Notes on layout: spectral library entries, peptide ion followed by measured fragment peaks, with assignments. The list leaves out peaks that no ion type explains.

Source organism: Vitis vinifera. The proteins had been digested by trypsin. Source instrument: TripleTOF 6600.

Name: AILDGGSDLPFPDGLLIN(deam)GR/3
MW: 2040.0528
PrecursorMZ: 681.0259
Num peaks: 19
120.083 833 imm F
157.133 233 a2
185.132 33 b2
213.088 233 int(PD)
232.141 833 y2
383.197 233 int(PDGL)
413.238 233 b4
460.243 233 y4
573.343 433 y5
711.321 233 b8-H2O
729.351 233 b8
743.423 633 y7
824.416 233 b9-H2O
842.415 233 b9
858.473 233 y8
859.472 233 y8 iso1
955.532 999 y9
956.548 433 y9 iso1
1199.657 233 y11
Conf.: near certain